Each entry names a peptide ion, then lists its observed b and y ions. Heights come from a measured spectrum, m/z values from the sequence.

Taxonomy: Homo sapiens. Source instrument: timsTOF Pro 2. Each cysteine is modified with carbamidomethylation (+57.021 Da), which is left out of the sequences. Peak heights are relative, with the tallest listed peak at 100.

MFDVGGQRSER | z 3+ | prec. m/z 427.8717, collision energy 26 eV
(366.691,23) "y6++"
(391.194,23) "y3+"
(395.202,30) "y7++"
(444.736,64) "y8++"
(502.249,100) "y9++"
(575.784,16) "y10++"
(732.375,24) "y6+"
(789.396,11) "y7+"

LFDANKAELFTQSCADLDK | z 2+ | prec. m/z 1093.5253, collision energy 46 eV
(376.187,86) "b3+"
(490.251,95) "y4+"
(561.267,100) "b5+"
(561.288,61) "y5+"
(689.362,73) "b6+"
(721.319,35) "y6+"
(760.399,64) "b7+"
(808.351,41) "y7+"
(889.441,87) "b8+"
(936.409,11) "y8+"
(1002.525,12) "b9+"
(1037.457,73) "y9+"
(1149.594,59) "b10+"
(1184.525,64) "y10+"
(1250.642,22) "b11+"
(1297.609,82) "y11+"
(1497.689,71) "y13+"

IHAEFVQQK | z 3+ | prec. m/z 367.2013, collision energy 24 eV
(251.150,70) "b2+"
(275.171,20) "y2+"
(322.187,75) "b3+"
(403.230,16) "y3+"
(451.230,86) "b4+"
(502.298,71) "y4+"
(598.298,100) "b5+"
(649.367,18) "y5+"
(697.367,39) "b6+"

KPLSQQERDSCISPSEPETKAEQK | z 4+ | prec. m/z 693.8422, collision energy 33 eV
(352.701,47) "y6++"
(426.271,32) "b4+"
(465.748,81) "y8++"
(475.251,50) "y4+"
(530.269,21) "y9++"
(541.783,28) "b9++"
(585.299,34) "b10++"
(603.346,32) "y5+"
(622.312,48) "y11++"
(665.314,76) "b11++"
(665.828,27) "y12++"
(704.394,100) "y6+"
(721.856,42) "b12++"
(722.370,63) "y13++"
(765.372,84) "b13++"
(802.385,16) "y14++"
(811.431,26) "b7+"
(833.436,18) "y7+"
(857.415,32) "b15++"
(921.936,19) "b16++"
(930.489,36) "y8+"
(1034.984,22) "b18++"
(1059.532,4) "y9+"
(1146.564,24) "y10+"
(1243.616,39) "y11+"

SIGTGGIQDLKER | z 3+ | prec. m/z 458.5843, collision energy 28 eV
(304.162,41) "y2+"
(432.257,61) "y3+"
(451.259,100) "y7++"
(479.769,44) "y8++"
(508.280,88) "y9++"
(545.341,40) "y4+"
(558.804,53) "y10++"
(586.320,57) "b7+"
(587.315,74) "y11++"
(600.317,15) "b12++"
(660.367,60) "y5+"
(714.378,25) "b8+"
(788.426,49) "y6+"
(901.510,38) "y7+"
(958.532,37) "y8+"
(1015.553,38) "y9+"

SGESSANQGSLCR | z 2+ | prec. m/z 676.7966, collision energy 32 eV
(335.150,85) "y2+"
(448.167,55) "b5+"
(448.234,83) "y3+"
(535.266,30) "y4+"
(592.287,28) "y5+"
(633.247,69) "b7+"
(720.346,80) "y6+"
(761.306,100) "b8+"
(834.389,45) "y7+"
(905.426,63) "y8+"
(1079.490,78) "y10+"
(1208.532,11) "y11+"

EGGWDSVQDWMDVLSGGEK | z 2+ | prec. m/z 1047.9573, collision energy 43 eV
(244.093,52) "b3+"
(390.198,30) "y4+"
(430.172,44) "b4+"
(477.230,54) "y5+"
(545.199,52) "b5+"
(590.314,100) "y6+"
(632.231,50) "b6+"
(689.383,48) "y7+"
(731.299,72) "b7+"
(804.410,58) "y8+"
(859.358,52) "b8+"
(935.450,7) "y9+"
(974.385,38) "b9+"
(1121.530,7) "y10+"
(1236.557,36) "y11+"
(1364.615,60) "y12+"
(1406.532,12) "b12+"
(1463.683,43) "y13+"
(1505.600,16) "b13+"
(1665.742,45) "y15+"

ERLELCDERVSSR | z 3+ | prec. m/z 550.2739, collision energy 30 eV
(349.183,88) "y3+"
(367.201,63) "y6++"
(399.235,66) "b3+"
(448.251,37) "y4+"
(504.730,35) "y8++"
(528.278,56) "b4+"
(561.272,59) "y9++"
(601.285,57) "b9++"
(625.793,69) "y10++"
(641.362,64) "b5+"
(682.335,74) "y11++"
(694.335,59) "b11++"
(733.395,60) "y6+"
(801.392,57) "b6+"
(916.419,100) "b7+"
(1045.462,17) "b8+"

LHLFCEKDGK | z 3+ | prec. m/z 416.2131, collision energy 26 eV
(204.134,30) "y2+"
(251.150,82) "b2+"
(319.161,66) "y3+"
(364.234,71) "b3+"
(368.668,26) "y6++"
(442.203,47) "y7++"
(447.256,42) "y4+"
(498.745,41) "y8++"
(511.303,30) "b4+"
(522.253,27) "b8++"
(567.274,17) "y9++"
(576.299,100) "y5+"
(671.333,6) "b5+"
(736.329,100) "y6+"
(800.376,5) "b6+"
(883.398,45) "y7+"
(996.482,3) "y8+"

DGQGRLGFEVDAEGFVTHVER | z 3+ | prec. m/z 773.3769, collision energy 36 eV
(301.114,29) "b3+"
(304.162,34) "y2+"
(321.172,60) "y5++"
(370.706,53) "y6++"
(403.230,21) "y3+"
(416.209,47) "b8++"
(444.240,34) "y7++"
(472.751,57) "y8++"
(480.730,35) "b9++"
(514.237,25) "b5+"
(530.265,37) "b10++"
(537.272,27) "y9++"
(540.289,29) "y4+"
(572.791,32) "y10++"
(587.778,43) "b11++"
(623.297,59) "b12++"
(627.321,47) "b6+"
(630.304,58) "y11++"
(641.337,70) "y5+"
(679.839,24) "y12++"
(684.342,35) "b7+"
(687.818,36) "b13++"
(716.329,42) "b14++"
(740.405,100) "y6+"
(744.360,21) "y13++"
(789.863,32) "b15++"
(817.894,23) "y14++"
(831.411,38) "b8+"
(887.473,46) "y7+"
(902.947,40) "y16++"
(944.495,69) "y8+"
(960.453,50) "b9+"
(1007.984,12) "b19++"
(1009.508,44) "y18++"
(1059.522,34) "b10+"
(1073.537,34) "y9+"
(1144.575,11) "y10+"
(1174.549,28) "b11+"
(1245.586,24) "b12+"
(1259.601,9) "y11+"
(1358.670,15) "y12+"
(1374.628,21) "b13+"
(1431.650,18) "b14+"

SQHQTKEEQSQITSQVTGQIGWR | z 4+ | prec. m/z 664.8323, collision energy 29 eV
(418.220,27) "y3+"
(481.215,96) "b4+"
(531.304,43) "y4+"
(656.300,85) "b11++"
(659.362,43) "y5+"
(712.842,95) "b12++"
(716.384,21) "y6+"
(806.882,36) "b14++"
(817.432,70) "y7+"
(870.911,100) "b15++"
(916.500,19) "y8+"
(968.443,50) "b8+"

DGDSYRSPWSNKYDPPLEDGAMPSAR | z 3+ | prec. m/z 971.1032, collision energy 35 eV
(620.803,79) "y12++"
(689.340,100) "y7+"
(694.279,43) "b6+"
(1064.443,55) "b9+"
(1143.546,68) "y11+"
(1240.599,23) "y12+"
(1671.703,61) "b14+"